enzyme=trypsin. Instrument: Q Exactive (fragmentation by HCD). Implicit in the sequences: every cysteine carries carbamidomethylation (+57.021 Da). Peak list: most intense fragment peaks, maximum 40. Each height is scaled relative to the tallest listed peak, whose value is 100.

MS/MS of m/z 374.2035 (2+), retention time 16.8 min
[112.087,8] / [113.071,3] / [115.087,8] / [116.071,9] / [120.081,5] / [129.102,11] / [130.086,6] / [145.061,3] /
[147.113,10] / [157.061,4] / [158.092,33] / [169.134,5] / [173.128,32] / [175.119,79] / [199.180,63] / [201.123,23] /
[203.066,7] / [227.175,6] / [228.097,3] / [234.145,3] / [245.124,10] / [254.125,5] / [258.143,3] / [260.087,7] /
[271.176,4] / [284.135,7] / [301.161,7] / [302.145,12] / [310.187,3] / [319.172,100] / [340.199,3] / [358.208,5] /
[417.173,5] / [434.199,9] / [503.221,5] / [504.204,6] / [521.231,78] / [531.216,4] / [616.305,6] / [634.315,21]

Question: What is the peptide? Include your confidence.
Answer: LLSDGSR [0.99]

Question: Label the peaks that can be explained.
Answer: 112.087 = imm R-NH3, 145.061 = int. GS, 158.092 = y1-NH3, 173.128 = int. LS-CO, 175.119 = y1, 199.180 = a2, 201.123 = int. LS, 203.066 = int. SD, 227.175 = b2, 245.124 = y2-NH3, 260.087 = int. SDG, 301.161 = y3-H2O, 302.145 = y3-NH3, 319.172 = y3, 417.173 = y4-NH3, 434.199 = y4, 503.221 = y5-H2O, 504.204 = y5-NH3, 521.231 = y5, 616.305 = y6-H2O, 634.315 = y6

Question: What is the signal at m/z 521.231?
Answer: m/z 521.231, ion y5, the last 5 residues (SDGSR), charge 1+.